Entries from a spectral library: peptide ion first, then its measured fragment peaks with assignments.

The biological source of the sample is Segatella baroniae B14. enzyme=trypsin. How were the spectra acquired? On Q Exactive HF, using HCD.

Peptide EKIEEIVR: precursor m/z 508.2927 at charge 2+
72.081 ... 12 <imm(V)>
74.061 ... 3
84.045 ... 4 <imm(E-H2O)>
84.081 ... 22 <imm(K-NH3)>
86.097 ... 27 <imm(L/I)>
102.055 ... 6 <a(1)>
110.072 ... 3
120.081 ... 3
129.102 ... 100
130.087 ... 3
136.076 ... 8
143.118 ... 2
147.113 ... 5
155.081 ... 7
175.119 ... 13 <y(1)>
182.081 ... 8
185.165 ... 17 <internal-IV-CO>
195.113 ... 2
197.165 ... 2
200.139 ... 2
201.123 ... 2
213.160 ... 8 <internal-IV>
215.139 ... 2 <internal-IE-CO>
222.124 ... 9
227.066 ... 2
228.133 ... 2
239.102 ... 2
240.134 ... 41 <b(2)-H2O>
242.185 ... 2 <internal-KI>
243.134 ... 2 <internal-IE>
257.160 ... 3 <y(2)-NH3>
258.143 ... 4 <b(2)>
268.165 ... 2
270.181 ... 5
274.187 ... 5 <y(2)>
283.140 ... 3
296.124 ... 5
299.932 ... 4
325.224 ... 2
335.207 ... 6
351.167 ... 2
353.218 ... 8 <b(3)-H2O>
356.108 ... 2
371.229 ... 8 <b(3)>
372.177 ... 3 <internal-IEE>
382.209 ... 4
387.271 ... 9 <y(3)>
395.200 ... 2
443.772 ... 7 <y(7)²⁺>
464.251 ... 2
482.261 ... 2 <b(4)-H2O>
490.286 ... 2
499.289 ... 14 <precursor-H2O²⁺>
516.314 ... 17 <y(4)>
542.330 ... 7
595.294 ... 2
609.816 ... 4
627.350 ... 4 <y(5)-H2O>
641.329 ... 2
641.815 ... 4
645.356 ... 40 <y(5)>
724.334 ... 4
758.440 ... 42 <y(6)>
788.335 ... 2
Probability: 99%

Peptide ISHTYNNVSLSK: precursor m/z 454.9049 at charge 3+
110.072 ... 26 <imm(H)>
119.049 ... 5
120.081 ... 4
129.102 ... 30 <y(1)-H2O>
130.087 ... 14 <y(1)-NH3>
136.076 ... 100 <imm(Y)>
147.113 ... 22 <y(1)>
156.077 ... 31
159.113 ... 19 <internal-VS-CO>
173.129 ... 16 <a(2)>
186.124 ... 4
187.108 ... 3 <internal-VS>
201.123 ... 12 <b(2)>
216.134 ... 15 <y(2)-H2O>
218.151 ... 3
225.098 ... 20 <internal-SH>
227.114 ... 16
234.145 ... 60 <y(2)>
235.118 ... 5
239.114 ... 4 <internal-HT>
244.093 ... 7
249.160 ... 42
277.155 ... 5
287.653 ... 5
288.155 ... 5 <internal-SLS>
320.172 ... 4 <b(3)-H2O>
326.146 ... 7 <internal-SHT>
336.163 ... 5
338.182 ... 7 <b(3)>
347.229 ... 15 <y(3)>
384.669 ... 9
390.181 ... 8
398.667 ... 6
407.153 ... 9
415.694 ... 4 <b(7)²⁺>
416.251 ... 5 <y(4)-H2O>
421.221 ... 3 <b(4)-H2O>
434.205 ... 5
434.261 ... 76 <y(4)>
439.230 ... 9 <b(4)>
442.716 ... 4
478.192 ... 3
519.219 ... 4
533.330 ... 10 <y(5)>
540.227 ... 5
584.282 ... 5 <b(5)-H2O>
602.292 ... 6 <b(5)>
603.248 ... 5
608.293 ... 3
616.234 ... 5
616.336 ... 3
616.800 ... 3 <y(11)-NH3²⁺>
633.263 ... 26
647.372 ... 4 <y(6)>
698.328 ... 4 <b(6)-H2O>
700.265 ... 4
716.338 ... 12 <b(6)>
717.307 ... 7
746.347 ... 9
812.370 ... 4 <b(7)-H2O>
813.357 ... 9 <b(7)-NH3>
830.380 ... 20 <b(7)>
942.389 ... 3
1008.502 ... 4 <y(9)-NH3>
Probability: 99%

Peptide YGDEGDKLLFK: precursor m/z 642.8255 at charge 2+
91.054 ... 6
104.053 ... 13
110.071 ... 31
120.081 ... 26 <imm(F)>
129.102 ... 38 <y(1)-H2O>
130.086 ... 21 <y(1)-NH3>
136.076 ... 100 <imm(Y)>
147.113 ... 31 <y(1)>
150.058 ... 8
155.118 ... 27
160.838 ... 12
160.856 ... 7
175.119 ... 41
193.097 ... 9 <a(2)>
201.123 ... 7
203.121 ... 29
221.092 ... 13 <b(2)>
231.116 ... 8
271.176 ... 10
273.134 ... 20
276.134 ... 9
285.155 ... 14
294.181 ... 26 <y(2)>
300.143 ... 7
301.129 ... 29
304.130 ... 6
321.158 ... 15
336.119 ... 17 <b(3)>
342.214 ... 8
346.142 ... 20
356.193 ... 31
398.146 ... 18
401.203 ... 7
407.266 ... 9 <y(3)>
416.155 ... 17
456.256 ... 15
466.269 ... 7 <y(8)-H2O²⁺>
469.279 ... 10
475.273 ... 6 <y(8)²⁺>
501.243 ... 7
520.347 ... 7 <y(4)>
529.225 ... 11
532.785 ... 8 <y(9)²⁺>
542.328 ... 10
553.246 ... 7
555.223 ... 14
557.295 ... 7
561.296 ... 24 <y(10)²⁺>
615.286 ... 10
626.362 ... 20
648.444 ... 6 <y(5)>
654.297 ... 8
697.880 ... 15
698.391 ... 10
725.329 ... 11
820.492 ... 14 <y(7)>
826.377 ... 16
828.411 ... 6
878.387 ... 7 <b(8)>
949.539 ... 7 <y(8)>
991.474 ... 7 <b(9)>
1054.488 ... 16
1064.564 ... 8 <y(9)>
1121.578 ... 14 <y(10)>
Probability: 99%

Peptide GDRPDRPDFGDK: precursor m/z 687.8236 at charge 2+
104.053 ... 3
115.087 ... 3
129.102 ... 6 <y(1)-H2O>
147.113 ... 4 <y(1)>
171.948 ... 3
172.049 ... 3
175.119 ... 4
188.074 ... 5
210.026 ... 3
226.119 ... 9
233.096 ... 10
261.090 ... 5
312.130 ... 3 <b(3)-NH3>
329.157 ... 14 <b(3)>
369.188 ... 6 <internal-DRP>
455.212 ... 41 <b(8)²⁺>
459.140 ... 12
466.230 ... 14 <y(4)>
514.312 ... 3
528.747 ... 10 <b(9)²⁺>
532.272 ... 12
537.753 ... 10
541.237 ... 24 <b(5)>
549.183 ... 6
557.259 ... 3 <b(10)²⁺>
557.695 ... 31
566.266 ... 6
571.332 ... 10
578.778 ... 3
581.269 ... 3 <internal-PDRPD>
589.781 ... 9
592.794 ... 5 <y(10)-H2O²⁺>
593.289 ... 6 <y(10)-NH3²⁺>
601.799 ... 29 <y(10)²⁺>
608.778 ... 4
614.771 ... 81 <b(11)²⁺>
617.788 ... 25
623.776 ... 100
645.205 ... 4
648.307 ... 3
655.315 ... 3
656.251 ... 6
657.807 ... 3
666.812 ... 4
669.288 ... 3
670.295 ... 5
678.312 ... 6 <y(6)>
678.820 ... 31 <precursor-H2O²⁺>
679.315 ... 34 <precursor-NH3²⁺>
697.338 ... 5 <b(6)>
706.314 ... 4
718.400 ... 5
760.229 ... 5
834.412 ... 13 <y(7)>
889.275 ... 10
892.393 ... 5 <b(8)-NH3>
909.420 ... 5 <b(8)>
918.397 ... 3
919.479 ... 4
1000.306 ... 4
1017.332 ... 4
1046.495 ... 11 <y(9)>
1063.531 ... 7
1114.385 ... 12
Probability: 99%

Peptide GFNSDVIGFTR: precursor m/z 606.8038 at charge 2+
84.081 ... 11
86.097 ... 45 <imm(L/I)>
87.056 ... 29 <imm(N)>
88.040 ... 4 <imm(D)>
112.076 ... 6
120.081 ... 88 <imm(F)>
129.102 ... 17
130.086 ... 5
136.075 ... 13
147.113 ... 9
157.061 ... 6
158.092 ... 4 <y(1)-NH3>
174.087 ... 9 <internal-NS-CO>
175.087 ... 6
175.119 ... 16 <y(1)>
177.102 ... 100 <a(2)>
184.072 ... 5 <internal-NS-H2O>
185.164 ... 11 <internal-VI-CO>
200.139 ... 5
201.123 ... 6
202.082 ... 22 <internal-NS>
205.097 ... 32 <b(2)>
213.159 ... 7 <internal-VI>
218.150 ... 5
228.134 ... 4
240.134 ... 4
259.140 ... 8 <y(2)-NH3>
261.160 ... 4
262.118 ... 7 <internal-FN>
270.181 ... 5 <internal-VIG>
272.159 ... 8
276.166 ... 13 <y(2)>
286.139 ... 4
299.098 ... 7 <internal-NSD-H2O>
300.080 ... 4
317.108 ... 15 <internal-NSD>
319.139 ... 10 <b(3)>
361.149 ... 4
375.203 ... 7
399.223 ... 6
404.249 ... 4
406.172 ... 3 <b(4)>
416.177 ... 6 <internal-NSDV>
423.234 ... 10 <y(3)>
458.165 ... 8
463.230 ... 5 <y(4)-NH3>
480.256 ... 96 <y(4)>
486.162 ... 5
503.189 ... 4 <b(5)-H2O>
504.174 ... 5 <b(5)-NH3>
576.321 ... 4
593.340 ... 95 <y(5)>
603.236 ... 4 <b(6)-NH3>
620.266 ... 4 <b(6)>
692.408 ... 55 <y(6)>
807.436 ... 42 <y(7)>
818.401 ... 4
876.454 ... 4 <y(8)-H2O>
894.466 ... 47 <y(8)>
904.451 ... 4
990.496 ... 5 <y(9)-H2O>
991.488 ... 15 <y(9)-NH3>
1008.509 ... 40 <y(9)>
1075.599 ... 4
Probability: 99%

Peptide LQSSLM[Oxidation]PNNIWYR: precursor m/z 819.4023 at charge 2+
120.081 ... 4
129.102 ... 7
131.118 ... 13
136.076 ... 8 <imm(Y)>
157.134 ... 4
175.119 ... 8 <y(1)>
185.129 ... 3
201.123 ... 3 <internal-SL>
208.096 ... 3
213.123 ... 4
216.097 ... 3 <internal-QS>
225.123 ... 8 <b(2)-NH3>
242.150 ... 20 <b(2)>
244.166 ... 3
247.106 ... 2
264.134 ... 2
265.155 ... 3
270.145 ... 6 <internal-SSL-H2O>
288.155 ... 4 <internal-SSL>
300.154 ... 6
329.181 ... 5 <b(3)>
338.182 ... 7 <y(2)>
371.191 ... 2
380.194 ... 3
381.174 ... 3
398.202 ... 6 <b(4)-H2O>
399.185 ... 4 <b(4)-NH3>
416.214 ... 3 <b(4)>
435.189 ... 5 <internal-SSLM[Oxidation]>
472.290 ... 3
524.262 ... 15 <y(3)>
546.227 ... 3
555.264 ... 3 <y(8)²⁺>
557.307 ... 3
579.328 ... 4
598.823 ... 4
612.336 ... 4 <b(6)-CH4SO>
624.329 ... 3
633.337 ... 4
637.347 ... 5 <y(4)>
666.842 ... 3
668.856 ... 3
694.354 ... 2
751.392 ... 4 <y(5)>
753.866 ... 3 <y(12)-H2O²⁺>
756.441 ... 3
787.410 ... 10 <precursor-CH4SO²⁺>
865.436 ... 3 <y(6)>
884.499 ... 4
945.459 ... 4 <y(7)-NH3>
962.484 ... 100 <y(7)>
1012.559 ... 4
1018.507 ... 3
1035.532 ... 10
1045.521 ... 15 <y(8)-CH4SO>
1109.522 ... 20 <y(8)>
1158.603 ... 8 <y(9)-CH4SO>
1222.604 ... 7 <y(9)>
1240.573 ... 3
1245.640 ... 9 <y(10)-CH4SO>
1309.642 ... 8 <y(10)>
1332.669 ... 30 <y(11)-CH4SO>
1372.717 ... 3
1396.666 ... 19 <y(11)>
Probability: 90%